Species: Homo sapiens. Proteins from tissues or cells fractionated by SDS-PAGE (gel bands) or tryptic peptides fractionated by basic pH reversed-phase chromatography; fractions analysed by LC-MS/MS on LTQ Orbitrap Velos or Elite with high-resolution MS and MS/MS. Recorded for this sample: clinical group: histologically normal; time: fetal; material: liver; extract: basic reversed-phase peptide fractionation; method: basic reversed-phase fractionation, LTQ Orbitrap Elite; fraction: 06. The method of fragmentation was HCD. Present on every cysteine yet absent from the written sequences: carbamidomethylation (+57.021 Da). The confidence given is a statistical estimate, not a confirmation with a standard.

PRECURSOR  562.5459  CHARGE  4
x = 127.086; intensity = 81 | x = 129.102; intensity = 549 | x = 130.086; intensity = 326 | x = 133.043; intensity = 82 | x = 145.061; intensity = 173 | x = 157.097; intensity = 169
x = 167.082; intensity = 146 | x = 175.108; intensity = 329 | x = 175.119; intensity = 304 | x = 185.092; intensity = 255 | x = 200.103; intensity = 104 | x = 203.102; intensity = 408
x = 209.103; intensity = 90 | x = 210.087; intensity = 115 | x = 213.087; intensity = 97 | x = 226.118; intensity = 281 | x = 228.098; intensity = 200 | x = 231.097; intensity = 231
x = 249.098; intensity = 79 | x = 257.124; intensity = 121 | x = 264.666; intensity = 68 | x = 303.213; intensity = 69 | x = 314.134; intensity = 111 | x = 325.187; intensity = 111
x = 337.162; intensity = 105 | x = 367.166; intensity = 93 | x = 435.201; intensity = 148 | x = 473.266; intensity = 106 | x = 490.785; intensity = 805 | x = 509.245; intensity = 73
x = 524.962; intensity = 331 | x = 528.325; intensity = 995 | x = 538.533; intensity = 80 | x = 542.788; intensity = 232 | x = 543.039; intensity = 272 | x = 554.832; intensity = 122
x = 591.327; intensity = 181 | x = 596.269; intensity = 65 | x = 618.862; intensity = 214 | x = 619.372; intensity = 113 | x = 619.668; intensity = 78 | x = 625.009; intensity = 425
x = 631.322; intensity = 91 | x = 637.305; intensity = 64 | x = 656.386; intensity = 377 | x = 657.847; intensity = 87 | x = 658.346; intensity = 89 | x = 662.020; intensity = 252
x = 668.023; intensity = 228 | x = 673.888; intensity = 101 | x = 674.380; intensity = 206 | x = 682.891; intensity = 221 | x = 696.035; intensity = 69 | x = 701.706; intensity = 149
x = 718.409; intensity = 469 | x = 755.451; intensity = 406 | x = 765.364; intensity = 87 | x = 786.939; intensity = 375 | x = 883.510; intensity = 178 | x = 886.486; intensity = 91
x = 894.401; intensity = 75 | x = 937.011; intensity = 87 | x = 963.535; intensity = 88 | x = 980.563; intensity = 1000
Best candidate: (carb)-TTETAQHAQGAKPQVQPQKR (99%)
Precursor error: +1.3 ppm
Bond coverage: 16 of 19
Taxon: Homo sapiens
Precursor neutral mass: 2246.154 Da
Peak labels:
175.12,y1+
303.21,y2+
528.33,y4+
264.67,y4++
656.39,y5+
755.45,y6+
883.51,y7+
980.56,y8+
490.79,y8++
554.83,y9++
618.86,y11++
682.89,y12++
718.41,y13++
786.94,y14++
524.96,y14+++
886.49,y16++
591.33,y16+++
937.01,y17++
625.01,y17+++
668.02,y18+++
701.71,y19+++
145.06,b1+
963.54,y8-NH3+
674.38,y12-NH3++
228.10,b2-H2O+
200.10,int. AQ
203.10,int. TE-CO
209.10,int. HA
213.09,int. TE-H2O
226.12,int. PQ
231.10,int. TE
257.12,int. AQG
325.19,int. PQV
337.16,int. AQH